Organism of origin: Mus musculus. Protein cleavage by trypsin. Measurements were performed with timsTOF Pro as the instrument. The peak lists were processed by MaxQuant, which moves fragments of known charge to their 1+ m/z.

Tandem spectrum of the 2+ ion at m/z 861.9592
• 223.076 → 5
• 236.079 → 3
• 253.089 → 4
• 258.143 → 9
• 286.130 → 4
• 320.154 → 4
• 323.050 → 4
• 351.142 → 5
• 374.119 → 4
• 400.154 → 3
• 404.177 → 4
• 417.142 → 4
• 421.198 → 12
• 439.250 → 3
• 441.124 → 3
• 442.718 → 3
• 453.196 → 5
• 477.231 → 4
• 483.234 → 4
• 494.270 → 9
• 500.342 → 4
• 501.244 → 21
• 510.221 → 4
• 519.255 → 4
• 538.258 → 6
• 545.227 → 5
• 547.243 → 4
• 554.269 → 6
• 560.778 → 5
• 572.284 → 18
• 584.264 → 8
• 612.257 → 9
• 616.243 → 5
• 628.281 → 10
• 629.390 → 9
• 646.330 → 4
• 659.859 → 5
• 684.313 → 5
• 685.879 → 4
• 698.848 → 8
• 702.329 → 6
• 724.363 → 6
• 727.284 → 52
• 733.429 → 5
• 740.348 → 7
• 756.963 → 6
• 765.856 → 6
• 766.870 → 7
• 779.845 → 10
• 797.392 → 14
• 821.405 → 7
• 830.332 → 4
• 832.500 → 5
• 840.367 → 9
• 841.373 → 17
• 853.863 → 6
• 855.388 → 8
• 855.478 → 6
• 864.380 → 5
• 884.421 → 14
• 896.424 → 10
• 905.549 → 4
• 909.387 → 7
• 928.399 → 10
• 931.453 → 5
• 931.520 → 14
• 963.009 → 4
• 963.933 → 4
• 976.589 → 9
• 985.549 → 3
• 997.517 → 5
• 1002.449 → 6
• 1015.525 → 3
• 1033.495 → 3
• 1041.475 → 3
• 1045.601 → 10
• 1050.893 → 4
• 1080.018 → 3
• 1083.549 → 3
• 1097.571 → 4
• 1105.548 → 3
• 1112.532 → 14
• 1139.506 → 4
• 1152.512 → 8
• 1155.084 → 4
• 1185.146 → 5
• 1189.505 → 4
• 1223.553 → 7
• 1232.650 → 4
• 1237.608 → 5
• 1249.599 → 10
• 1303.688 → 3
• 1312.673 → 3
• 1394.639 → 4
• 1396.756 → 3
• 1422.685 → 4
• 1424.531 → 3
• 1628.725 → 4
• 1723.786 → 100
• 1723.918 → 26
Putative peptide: EKYYYALYELVIR
Assignment confidence: 0.90
PTMs: none; Molecular formula: C84H123N17O22; Mass error: +0.6 ppm; Cleavages seen: 8 of 12; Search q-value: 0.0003; From protein: Laminin subunit beta-2 (Lamb2, Q61292)
Labelled peaks: b3+ (421.198) | b2+ (258.143) | y5+ (629.390) | y8+ (976.589) | b4+ (584.264) | b9+ (1223.553) | b7+ (931.453) | y4+ (500.342) | y7+ (905.549) | b3-NH3+ (404.177)